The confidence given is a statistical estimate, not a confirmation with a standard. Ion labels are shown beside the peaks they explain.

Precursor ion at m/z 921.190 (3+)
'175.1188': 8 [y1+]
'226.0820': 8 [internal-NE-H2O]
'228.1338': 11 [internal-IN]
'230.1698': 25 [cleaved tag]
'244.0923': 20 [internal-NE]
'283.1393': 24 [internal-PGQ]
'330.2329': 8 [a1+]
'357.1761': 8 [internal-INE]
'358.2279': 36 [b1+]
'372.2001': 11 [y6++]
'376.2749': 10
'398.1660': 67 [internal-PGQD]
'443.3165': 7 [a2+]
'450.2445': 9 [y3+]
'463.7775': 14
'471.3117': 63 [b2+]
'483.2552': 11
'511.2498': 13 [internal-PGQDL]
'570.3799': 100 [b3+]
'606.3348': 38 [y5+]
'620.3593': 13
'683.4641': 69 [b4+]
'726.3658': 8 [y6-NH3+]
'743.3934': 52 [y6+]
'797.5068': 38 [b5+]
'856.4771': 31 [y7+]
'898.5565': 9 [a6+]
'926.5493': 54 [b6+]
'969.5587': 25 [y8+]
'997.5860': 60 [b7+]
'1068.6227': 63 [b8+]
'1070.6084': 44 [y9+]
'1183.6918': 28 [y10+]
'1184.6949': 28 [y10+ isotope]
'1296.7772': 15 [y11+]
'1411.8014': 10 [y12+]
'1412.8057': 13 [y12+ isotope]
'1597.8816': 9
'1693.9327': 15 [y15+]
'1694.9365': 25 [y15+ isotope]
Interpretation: (tmt)-QIVINEAAPGQDLLTLLHGVQFR
Confidence: confident
Alternatives: none close
Monoisotopic mass: 2760.5489 Da; Backbone bonds with an ion: 18 of 22; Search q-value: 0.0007; Protein: Terribly reduced optic lobes, isoform BD (trol, A0ACD4DAU3); Position in protein: 1713-1735; Protein's organism: Drosophila melanogaster; Order not fixed by the main ion series: P9-Q11, G19-V20, Q21-F22

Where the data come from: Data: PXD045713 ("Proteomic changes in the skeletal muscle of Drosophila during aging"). Material from Drosophila melanogaster was analysed. Conditions of this sample: run type: fraction series; strain: w1118; material: thorax (skeletal muscle), male; mixed conditions: age 1 week and 8 weeks; fraction: 7. The peptides result from digestion with trypsin. Acquired on Orbitrap Fusion with HCD.